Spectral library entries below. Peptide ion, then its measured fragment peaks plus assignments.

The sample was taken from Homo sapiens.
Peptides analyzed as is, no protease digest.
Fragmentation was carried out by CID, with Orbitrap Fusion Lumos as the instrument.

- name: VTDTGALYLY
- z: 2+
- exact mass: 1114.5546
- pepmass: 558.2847
    Peak m/z      rel_int   assignment
--------------------------------------
     151.082            1
     165.055            3
     178.261            2
     182.081           12           y1
     230.113            1 internal-TGA
     249.159            5
     277.154           10       y2-H2O
     295.165           20           y2
     301.186            2
     316.150            1           b3
     318.129            4 internal-TDT
     329.181            8
     383.195            3
     387.187            1
     389.195            1
     390.238            7 internal-LYL
     392.149            1
     398.200            3
     405.189            9
     408.187            1
     417.197            3           b4
     420.195           12
     426.198            1
     428.177            3
     430.229            1
     445.245            1
     446.188            1
     458.228           54           y3
     467.747            6
     473.312            1
     474.218            2           b5
     499.250            1
     499.761            6
     509.235            5
     517.261            4
     527.245           63       b6-H2O
     536.240            1
     540.303            1
     540.387            1
     571.312          100           y4
     640.330           12       b7-H2O
     642.348            2           y5
     658.340           80           b7
     699.374            3           y6
     786.471            2
     800.420            1           y7
     803.392            4       b8-H2O
     821.404           30           b8
     885.427            2
     916.477            8       b9-H2O
     934.488           66           b9
ID confidence: 0.99

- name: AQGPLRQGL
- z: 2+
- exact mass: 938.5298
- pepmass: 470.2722
    Peak m/z      rel_int   assignment
--------------------------------------
     151.085            7
     166.050            5
     178.262           19
     183.076           10       b2-NH3
     185.164            2
     200.103           20           b2
     227.175            4
     240.097            2       b3-NH3
     244.201            4
     257.124            5           b3
     299.171            5       y3-H2O
     300.155            4       y3-NH3
     317.181            7           y3
     322.247            2
     334.727            4
     340.259            5
     342.211            2         y6^2
     355.233            2
     357.285           16
     369.670            4
     370.723           16         y7^2
     376.213            4         b7^2
     378.861            4
     379.196            4
     388.706            9
     391.864            5
     397.870            7
     398.202            9
     398.537            2
     404.724            7         b8^2
     410.295            4
     412.253           42
     419.205           36
     434.755            4         y8^2
     442.110            6
     444.240            7
     448.178            3
     448.554            6
     448.885            8
     450.232            4       b5-NH3
     451.884            8
     452.175            3
     452.218           14
     452.258            4
     452.358            4
     452.753           54
     453.342            8
     456.256            4       y4-NH3
     473.282            2           y4
     475.747            5
     519.263            5
     535.252            7
     553.262            5
     567.790            6
     580.284            4
     596.300            9
     613.295            5
     623.363           12           b6
     679.351            6
     683.419           16           y6
     723.418            4       y7-NH3
     726.416            4
     740.441          100           y7
     751.422            6           b7
ID confidence: 0.99

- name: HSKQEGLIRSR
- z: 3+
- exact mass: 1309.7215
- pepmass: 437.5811
    Peak m/z      rel_int   assignment
--------------------------------------
     141.102            2
     151.086           20
     178.260           52
     178.269            2
     225.098           13           b2
     236.785            2
     261.686            2
     322.914            2
     324.912           11
     347.355            2
     349.232            7
     351.223           67         y6^2
     371.720            2
     386.238            4
     390.891            3
     391.562            2
     391.892            4        y10^3
     393.871            3
     396.895           14
     400.197            3
     405.727            2
     408.224            8
     411.901            2
     413.277            4
     415.747            3         y7^2
     415.898           11
     416.566           11
     417.225           12
     419.819            2
     419.866            3
     419.896           22
     420.564            8
     421.903            4
     422.872            2
     423.222            2
     425.575           14
     425.901           59
     426.564            4
     454.900           10
     455.882            4
     464.793            4
     470.770            4     y8-H2O^2
     471.761            4
     479.775           20         y8^2
     485.804           11
     494.811           55
     507.987            3
     514.307            7       y4-NH3
     535.312            3     y9-NH3^2
     543.821           66         y9^2
     568.805            7        b10^2
     569.818            7
     577.324           11
     578.331           17    y10-H2O^2
     583.323           10
     583.820           11
     587.337          100        y10^2
     592.283            8       b5-H2O
     592.329           91
     610.291            9           b5
     637.726            3
     701.441            3           y6
    1061.835            2
    1168.736            2
ID confidence: 0.99

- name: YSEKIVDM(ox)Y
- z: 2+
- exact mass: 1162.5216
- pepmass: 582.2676
    Peak m/z      rel_int   assignment
--------------------------------------
     178.263           23
     263.069           20
     265.118            9     y2-CH4SO
     293.113           13
     329.116           16           y2
     352.149           16           a3
     362.135           13       b3-H2O
     365.144            9
     400.224           44
     425.694           18
     426.133           10       y3-H2O
     434.701           14
     437.238            9
     444.143           66           y3
     449.201            9
     455.248           11
     459.731           10
     459.766           18
     464.252           54
     465.234           56
     477.735           12
     482.725           21     b8-H2O^2
     484.194           28
     491.242           37
     491.737           31
     508.240           11           b4
     517.751           21
     524.286           15
     541.263           18
     541.771           10
     543.209           17           y4
     550.269           53 prec-CH4SO^2
     550.712           11
     550.835           12
     551.292           23
     559.226           19
     559.263           23
     563.246           10
     564.208           17
     564.254           11
     565.729           16
     621.323           30           b5
     643.352           10
     656.296           13           y5
     661.265           10
     700.373           15
     720.392          100           b6
     734.230           10
     784.389           11           y6
     799.442           38
     835.420           29           b7
     868.400            9
     869.326           13
     870.328           36
     913.432           26           y7
     926.320           13
     927.498           52
     944.528           18
     964.444            9       b8-H2O
     967.383           23
     982.459           47           b8
     997.353           24
    1000.468           11           y8
    1034.494           19
ID confidence: 0.99

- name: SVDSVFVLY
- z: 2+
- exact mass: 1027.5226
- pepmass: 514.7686
    Peak m/z      rel_int   assignment
--------------------------------------
     142.445            1
     151.082            6
     165.054            2
     171.101            6
     178.254            5
     178.264            6
     182.081           12           y1
     200.140            1
     205.107            1
     227.176            1
     231.102            1
     233.163            1
     261.159            5
     268.169            1
     295.165           15           y2
     303.179            5
     304.461            1
     356.152            1
     359.034            2
     371.228            4
     384.273            2
     394.233           10           y3
     413.230            2
     417.196            2
     424.231            5
     425.205            1
     448.757            4
     452.213            2
     454.059            2
     461.276            3
     463.227            1
     469.824            6
     470.224           19       b5-H2O
     479.189            4
     479.226            5
     479.285           30
     488.234           43           b5
     488.308            1
     496.064            2
     496.219            6
     497.101            5
     497.200            8
     497.237            8
     497.269            4
     541.301          100           y4
     541.350            2
     541.371            2
     613.355            2
     635.304           21           b6
     657.300            2
     670.338            2
     716.360            6       b7-H2O
     734.371           20           b7
     767.540           12
     800.397            2
     812.356            2
     829.445           15       b8-H2O
     842.428            2           y7
     847.456           42           b8
     896.506            2
ID confidence: 0.99